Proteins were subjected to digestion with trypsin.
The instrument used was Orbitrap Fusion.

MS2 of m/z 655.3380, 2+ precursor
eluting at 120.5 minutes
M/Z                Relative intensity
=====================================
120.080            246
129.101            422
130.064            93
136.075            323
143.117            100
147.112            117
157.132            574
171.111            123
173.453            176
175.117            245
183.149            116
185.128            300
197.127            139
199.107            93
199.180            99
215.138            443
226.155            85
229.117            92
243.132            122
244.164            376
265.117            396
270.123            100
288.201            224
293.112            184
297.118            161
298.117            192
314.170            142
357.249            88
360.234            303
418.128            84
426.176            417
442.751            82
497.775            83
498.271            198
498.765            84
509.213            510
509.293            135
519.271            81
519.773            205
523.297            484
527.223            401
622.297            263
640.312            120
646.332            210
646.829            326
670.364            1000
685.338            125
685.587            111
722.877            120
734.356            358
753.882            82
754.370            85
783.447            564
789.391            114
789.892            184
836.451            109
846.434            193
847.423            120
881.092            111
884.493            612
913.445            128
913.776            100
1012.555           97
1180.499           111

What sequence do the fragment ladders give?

The precursor at m/z 655.3380, charge 2+, has a neutral mass of 1308.661 Da.

y ions, from the C-terminus, starting at water plus a proton (19.018):
y1 175.117: +156.099 = R
y3 360.234: +185.117 = tentatively G + K, order unknown
y4 523.297: +163.063 = Y
y5 670.364: +147.067 = F
y6 783.447: +113.083 = L/I
y7 884.493: +101.046 = T
y8 1012.555: +128.062 = Q
End of the y ladder to MH+: 297.11 = a gap (residues unknown)

The b-ion series, read from the N-terminus, with a start of 1.007 (one proton):
b? 298.117: +297.110 = a gap (residues unknown)
b? 426.176: +128.059 = Q
b? 527.223: +101.047 = T
b? 640.312: +113.089 = L/I

Reading, N- to C-terminus: <297.110>QTLFY<185.117>R (unresolved stretches are given as masses). L = Leu or Ile.

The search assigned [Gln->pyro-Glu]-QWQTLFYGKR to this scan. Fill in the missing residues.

- [Gln->pyro-Glu]-QW: calculated 297.111, observed 297.110
- GK: calculated 185.116, observed 185.117
Peptide mass: 1308.662 Da (calculated).

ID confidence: 0.99
Explained peaks: 120.080 -> imm. F, 136.075 -> imm. Y, 175.117 -> y1, 197.127 -> TL-H2O internal, 215.138 -> TL internal, 270.123 -> a2, 298.117 -> b2, 360.234 -> y3, 426.176 -> b3, 442.751 -> y7²⁺, 497.775 -> y8-H2O²⁺, 498.271 -> y8-NH3²⁺, 509.213 -> b4-H2O, 523.297 -> y4, 527.223 -> b4, 622.297 -> b5-H2O, 640.312 -> b5, 646.332 -> precursor-H2O²⁺, 646.829 -> precursor-H2O²⁺ M+1, 670.364 -> y5, 783.447 -> y6, 884.493 -> y7, 1012.555 -> y8